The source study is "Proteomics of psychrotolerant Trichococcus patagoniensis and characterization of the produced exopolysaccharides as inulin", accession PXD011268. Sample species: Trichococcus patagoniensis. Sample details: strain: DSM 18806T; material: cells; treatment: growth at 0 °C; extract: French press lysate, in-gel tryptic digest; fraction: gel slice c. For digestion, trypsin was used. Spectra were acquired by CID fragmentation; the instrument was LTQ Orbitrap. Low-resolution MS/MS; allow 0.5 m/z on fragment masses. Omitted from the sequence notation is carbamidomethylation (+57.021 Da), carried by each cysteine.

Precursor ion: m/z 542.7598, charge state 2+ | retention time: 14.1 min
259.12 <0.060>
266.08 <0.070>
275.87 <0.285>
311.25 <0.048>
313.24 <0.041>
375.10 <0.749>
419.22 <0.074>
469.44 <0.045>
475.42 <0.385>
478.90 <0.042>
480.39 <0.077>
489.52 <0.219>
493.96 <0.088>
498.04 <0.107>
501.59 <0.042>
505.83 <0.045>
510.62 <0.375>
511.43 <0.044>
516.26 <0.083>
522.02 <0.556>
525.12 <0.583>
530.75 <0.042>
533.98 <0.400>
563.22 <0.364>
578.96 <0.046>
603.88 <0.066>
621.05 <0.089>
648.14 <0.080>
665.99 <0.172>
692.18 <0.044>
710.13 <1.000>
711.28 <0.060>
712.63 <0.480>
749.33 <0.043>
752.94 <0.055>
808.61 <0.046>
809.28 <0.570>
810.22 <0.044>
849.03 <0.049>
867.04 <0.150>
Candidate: M[+15.9949]QVFGSSNKA [very strong]
Mods: oxidation on M1
Monoisotopic mass: 1083.5019 Da
Precursor error: +2.9 ppm
Share of listed intensity explained: 63%
Bonds covered: 8 of 9
Source protein: Fructose-bisphosphate aldolase (C8U37_11733, A0A2T5IF45)
Observed mass: 1083.505 Da
Fragment assignments: 275.87 [b2] | 375.10 [b3] | 419.22 [y4] | 493.96 [a4] | 498.04 [b9++] | 522.02 [b4] | 533.98 [precursor-H2O++] | 563.22 [y6] | 578.96 [b5] | 648.14 [b6-H2O] | 665.99 [b6] | 692.18 [y7-H2O] | 710.13 [y7] | 711.28 [y7 M+1] | 752.94 [b7] | 809.28 [y8] | 810.22 [y8 M+1] | 849.03 [b8-H2O] | 867.04 [b8]